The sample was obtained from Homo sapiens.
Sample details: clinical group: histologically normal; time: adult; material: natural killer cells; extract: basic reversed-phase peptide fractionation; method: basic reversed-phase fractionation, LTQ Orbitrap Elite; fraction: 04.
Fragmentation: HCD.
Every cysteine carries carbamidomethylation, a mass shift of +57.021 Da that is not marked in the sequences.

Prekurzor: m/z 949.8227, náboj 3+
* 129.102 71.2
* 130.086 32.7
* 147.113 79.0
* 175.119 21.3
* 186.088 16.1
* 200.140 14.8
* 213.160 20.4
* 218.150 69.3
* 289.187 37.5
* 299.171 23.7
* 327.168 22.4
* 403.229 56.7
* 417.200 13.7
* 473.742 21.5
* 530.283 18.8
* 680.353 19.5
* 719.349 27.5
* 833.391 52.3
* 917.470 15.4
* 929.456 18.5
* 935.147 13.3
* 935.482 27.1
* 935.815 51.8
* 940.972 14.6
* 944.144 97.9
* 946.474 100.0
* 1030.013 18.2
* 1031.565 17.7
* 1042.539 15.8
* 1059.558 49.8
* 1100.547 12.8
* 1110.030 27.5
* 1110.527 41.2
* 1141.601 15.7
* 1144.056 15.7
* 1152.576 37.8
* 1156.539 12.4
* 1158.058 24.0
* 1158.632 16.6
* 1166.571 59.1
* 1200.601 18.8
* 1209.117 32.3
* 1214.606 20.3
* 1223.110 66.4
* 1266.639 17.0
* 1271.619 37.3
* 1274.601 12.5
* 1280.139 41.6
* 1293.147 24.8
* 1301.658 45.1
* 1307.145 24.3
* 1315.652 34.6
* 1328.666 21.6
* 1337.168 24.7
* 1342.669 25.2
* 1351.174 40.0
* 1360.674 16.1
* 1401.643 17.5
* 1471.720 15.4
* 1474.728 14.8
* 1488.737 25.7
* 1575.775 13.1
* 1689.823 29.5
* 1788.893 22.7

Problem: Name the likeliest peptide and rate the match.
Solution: [+43.0058]-RYINENLIVNTDELGRDCLINAAK 99%

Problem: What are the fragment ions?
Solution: 129.102: y1-H2O; 130.086: y1-NH3; 147.113: y1; 186.088: internal NA; 200.140: y2-H2O; 213.160: internal IV; 218.150: y2; 289.187: y3; 299.171: internal INA; 403.229: y4; 417.200: b6^2; 473.742: b7^2; 530.283: b8^2; 680.353: y12^2; 719.349: b5; 833.391: b6; 929.456: b7-NH3; 944.144: precursor-NH3^3; 946.474: b7; 1030.013: b17^2; 1031.565: a8; 1042.539: b8-NH3; 1059.558: b8; 1100.547: y10-NH3; 1110.030: b18^2; 1110.527: b18^2 isotope; 1141.601: b9-NH3; 1158.058: b19-NH3^2; 1158.632: b9; 1166.571: b19^2; 1214.606: b20-NH3^2; 1223.110: b20^2; 1271.619: b21-NH3^2; 1280.139: b21^2; 1307.145: b22-NH3^2; 1315.652: b22^2; 1342.669: y12-NH3; 1351.174: b23^2; 1471.720: b12-NH3; 1474.728: y13; 1488.737: b12; 1575.775: y14; 1689.823: y15; 1788.893: y16

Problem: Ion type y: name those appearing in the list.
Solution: y1, y2, y3, y4, y12, y13, y14, y15 and y16.

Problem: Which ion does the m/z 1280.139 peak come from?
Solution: The signal at m/z 1280.139 corresponds to b21^2, namely the first 21 residues (RYINENLIVNTDELGRDCLIN), charge 2+.

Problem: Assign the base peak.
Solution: You are looking at b7 at m/z 946.474, which corresponds to the first 7 residues (RYINENL), charge 1+.